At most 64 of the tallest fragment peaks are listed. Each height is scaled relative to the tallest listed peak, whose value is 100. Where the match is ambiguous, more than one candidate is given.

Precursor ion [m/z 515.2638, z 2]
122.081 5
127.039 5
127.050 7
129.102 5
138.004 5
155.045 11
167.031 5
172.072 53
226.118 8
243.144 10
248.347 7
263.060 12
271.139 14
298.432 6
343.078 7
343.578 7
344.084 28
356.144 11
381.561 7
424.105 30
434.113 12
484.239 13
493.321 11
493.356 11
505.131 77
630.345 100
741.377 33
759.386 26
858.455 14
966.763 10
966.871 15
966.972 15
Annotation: 630.345 -> y5 | 759.386 -> y6 | 858.455 -> y7 | 172.072 -> b2 | 271.139 -> b3 | 129.102 -> y1-18 | 741.377 -> y6-18 | 155.045 -> b2-17 | 243.144 -> a3 | 356.144 -> internal-EPE | 484.239 -> internal-PEEK
Top hit: GNVEPEEKK
Assignment confidence: 0.90
Mods: none | Share of listed intensity explained: 50% | Cleavages seen: 3 of 8 | Measured neutral mass: 1028.513 Da | Stretches of unproven order: G1-N2, P5-K9

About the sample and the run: Organism of origin: Spironucleus salmonicida. Recorded for this sample: extract: native anti-HA co-immunoprecipitation eluate. Enzyme: trypsin. Recorded on Orbitrap Fusion Lumos.